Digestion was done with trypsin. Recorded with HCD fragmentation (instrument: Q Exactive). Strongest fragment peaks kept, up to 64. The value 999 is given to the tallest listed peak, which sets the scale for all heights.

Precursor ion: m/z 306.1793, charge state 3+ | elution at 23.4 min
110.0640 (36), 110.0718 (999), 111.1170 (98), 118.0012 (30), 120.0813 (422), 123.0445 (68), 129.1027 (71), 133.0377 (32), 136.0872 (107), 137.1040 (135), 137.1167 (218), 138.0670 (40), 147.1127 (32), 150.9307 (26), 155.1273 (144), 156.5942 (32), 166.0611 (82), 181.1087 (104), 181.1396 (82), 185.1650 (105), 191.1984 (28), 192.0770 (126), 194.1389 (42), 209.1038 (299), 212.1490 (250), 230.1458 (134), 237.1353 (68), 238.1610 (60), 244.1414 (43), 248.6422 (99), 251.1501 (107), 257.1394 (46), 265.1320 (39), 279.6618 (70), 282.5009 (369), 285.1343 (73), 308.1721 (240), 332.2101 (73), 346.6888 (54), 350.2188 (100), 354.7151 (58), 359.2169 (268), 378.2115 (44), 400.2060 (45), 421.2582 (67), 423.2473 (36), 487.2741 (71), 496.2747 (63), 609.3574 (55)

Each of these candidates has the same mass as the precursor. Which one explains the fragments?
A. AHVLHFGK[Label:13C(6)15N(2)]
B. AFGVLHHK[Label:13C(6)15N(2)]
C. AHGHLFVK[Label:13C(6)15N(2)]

Best fit: A
Series b and y, matched ions: 12 for A, 2 for B and 4 for C.

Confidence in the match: secure
Assignments: 110.0718 imm. H; 120.0813 imm. F; 137.1167 y1-H2O; 155.1273 y1; 181.1087 a2; 194.1389 y2-H2O; 209.1038 b2; 212.1490 y2; 237.1353 internal HV; 248.6422 y4++; 251.1501 internal LH; 257.1394 internal HF-CO; 279.6618 b5++; 282.5009 y7+++; 285.1343 internal HF; 308.1721 b3; 350.2188 internal HVL; 354.7151 y6++; 359.2169 y3; 421.2582 b4; 423.2473 y7++; 496.2747 y4; 609.3574 y5